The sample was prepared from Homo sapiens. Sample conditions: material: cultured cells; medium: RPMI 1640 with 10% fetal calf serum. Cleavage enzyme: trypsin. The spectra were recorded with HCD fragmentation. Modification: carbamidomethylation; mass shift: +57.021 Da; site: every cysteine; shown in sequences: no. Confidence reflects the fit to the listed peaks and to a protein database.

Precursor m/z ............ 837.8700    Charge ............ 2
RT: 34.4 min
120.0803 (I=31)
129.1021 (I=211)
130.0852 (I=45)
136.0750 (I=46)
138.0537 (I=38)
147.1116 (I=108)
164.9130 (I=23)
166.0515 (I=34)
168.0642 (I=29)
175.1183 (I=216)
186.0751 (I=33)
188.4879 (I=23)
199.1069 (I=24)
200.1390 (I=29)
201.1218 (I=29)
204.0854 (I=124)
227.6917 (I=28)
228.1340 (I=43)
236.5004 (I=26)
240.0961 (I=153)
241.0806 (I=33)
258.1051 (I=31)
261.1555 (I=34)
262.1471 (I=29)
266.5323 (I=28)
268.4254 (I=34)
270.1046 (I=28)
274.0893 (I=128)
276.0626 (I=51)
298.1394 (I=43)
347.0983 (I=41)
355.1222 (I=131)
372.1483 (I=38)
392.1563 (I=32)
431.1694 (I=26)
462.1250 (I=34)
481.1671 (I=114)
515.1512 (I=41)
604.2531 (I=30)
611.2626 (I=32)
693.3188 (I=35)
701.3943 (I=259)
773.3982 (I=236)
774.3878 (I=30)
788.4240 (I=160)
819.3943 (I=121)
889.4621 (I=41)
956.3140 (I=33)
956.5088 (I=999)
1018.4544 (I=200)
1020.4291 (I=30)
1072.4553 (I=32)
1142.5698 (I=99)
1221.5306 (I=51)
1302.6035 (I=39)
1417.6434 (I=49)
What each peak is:
- y1 +R, 175.1183
- y2 +S, 262.1471
- y7, 701.3943
- y8 +S, 788.4240
- y10 +PA, 956.5088
- y12 +GE, 1142.5698
- y13 +C, 1302.6035
- y14 +D, 1417.6434
- b2 +EQ, 258.1051
- b2-H2O, 240.0961
- b2-NH3, 241.0806
- b3-H2O, 355.1222
- b4-H2O, 515.1512
- int SI, 201.1218
- int DC, 276.0626
- int EPA, 298.1394
- int CGE, 347.0983
- int DCGE, 462.1250
Possible sequences: {"EQDCGEPASPAASISR": "99%"}
Molecular formula: C66H107N21O28S | Calculated monoisotopic mass: 1673.7315 Da | Precursor error: -3.6 ppm | Share of listed intensity explained: 52% | Protein match: Frizzled-6 (FZD6, O60353) | Position in protein: 612-627 | Protein's organism: Homo sapiens